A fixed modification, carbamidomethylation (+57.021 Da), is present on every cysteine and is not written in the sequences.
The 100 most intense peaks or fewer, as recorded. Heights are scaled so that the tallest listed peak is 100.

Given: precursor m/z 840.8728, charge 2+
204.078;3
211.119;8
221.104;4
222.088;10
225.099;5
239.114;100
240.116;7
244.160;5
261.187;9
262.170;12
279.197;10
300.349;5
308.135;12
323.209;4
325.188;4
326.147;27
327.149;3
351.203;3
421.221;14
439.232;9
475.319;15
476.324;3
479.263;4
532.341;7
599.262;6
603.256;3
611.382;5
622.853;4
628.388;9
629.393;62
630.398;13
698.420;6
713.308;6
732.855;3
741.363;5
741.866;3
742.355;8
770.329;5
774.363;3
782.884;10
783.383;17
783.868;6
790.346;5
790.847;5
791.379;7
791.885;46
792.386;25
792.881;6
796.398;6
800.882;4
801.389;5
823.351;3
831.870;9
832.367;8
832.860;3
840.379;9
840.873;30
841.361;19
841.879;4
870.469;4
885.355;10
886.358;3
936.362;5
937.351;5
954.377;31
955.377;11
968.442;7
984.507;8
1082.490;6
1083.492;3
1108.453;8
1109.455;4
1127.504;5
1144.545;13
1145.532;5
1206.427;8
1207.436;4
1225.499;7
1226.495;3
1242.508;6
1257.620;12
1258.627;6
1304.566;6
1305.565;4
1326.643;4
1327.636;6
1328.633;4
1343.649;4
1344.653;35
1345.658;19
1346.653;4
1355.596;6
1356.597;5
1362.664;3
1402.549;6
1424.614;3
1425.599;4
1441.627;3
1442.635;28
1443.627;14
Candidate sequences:
  THSLCNGDS[Phospho]PGPVQK[Label:2H(4)]	99%
PTMs: phosphorylation on S9 and a SILAC label on K15; Elemental formula: C65H102[2H]4N21O27PS; Calculated monoisotopic mass: 1679.7276 Da; Error: +2.0 ppm; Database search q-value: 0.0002; Protein match: Kazrin (KAZN, Q674X7); Location: 344-358; Observed mass: 1679.731 Da; Order not shown by the fragments: P12-V13, Q14-K15
Ion assignments:
211.119 → a2
221.104 → b2-H2O
225.099 → internal-HS
239.114 → b2
240.116 → b2+i
261.187 → y2-H2O
262.170 → y2-NH3
279.197 → y2
308.135 → b3-H2O
325.188 → internal-PVQ
326.147 → b3
327.149 → b3+i
351.203 → internal-PGPV
421.221 → b4-H2O
439.232 → b4
475.319 → y4
476.324 → y4+i
479.263 → internal-PGPVQ
532.341 → y5
599.262 → b5
603.256 → b12-H3PO4(2+)
629.393 → y6
630.398 → y6+i
698.420 → y7-H3PO4
713.308 → b6
741.363 → y14-H3PO4(2+)
741.866 → y14-H3PO4(2+)+i
770.329 → b7
790.346 → y14(2+)
790.847 → y14(2+)+i
791.885 → prec-H3PO4(2+)
792.386 → prec-H3PO4(2+)+i
796.398 → y7
831.870 → prec-H2O(2+)
832.367 → prec-H2O(2+)+i
840.873 → prec(2+)
870.469 → y9-H3PO4
885.355 → b8
886.358 → b8+i
954.377 → b9-H3PO4
955.377 → b9-H3PO4+i
968.442 → y9
984.507 → y10-H3PO4
1082.490 → y10
1083.492 → y10+i
1108.453 → b11-H3PO4
1109.455 → b11-H3PO4+i
1144.545 → y11-H3PO4
1206.427 → b11
1207.436 → b11+i
1225.499 → y11-NH3
1226.495 → y11-NH3+i
1242.508 → y11
1257.620 → y12-H3PO4
1258.627 → y12-H3PO4+i
1304.566 → b13-H3PO4
1305.565 → b13-H3PO4+i
1344.653 → y13-H3PO4
1345.658 → y13-H3PO4+i
1346.653 → y13-H3PO4+2i
1355.596 → y12
1356.597 → y12+i
1402.549 → b13
1424.614 → y13-H2O
1425.599 → y13-NH3
1442.635 → y13
1443.627 → y13+i

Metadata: The biological source of the sample is Homo sapiens. Sample details: strain: Jurkat (CD22BBz CAR clone) co-incubated with NALM6; material: cells; time: 15 min co-incubation; extract: phosphopeptides (TiO2 and Fe-NTA enrichment); fraction: high pH fraction 11. The digest was prepared with trypsin. Acquisition details: instrument Q Exactive HF-X, fragmentation HCD.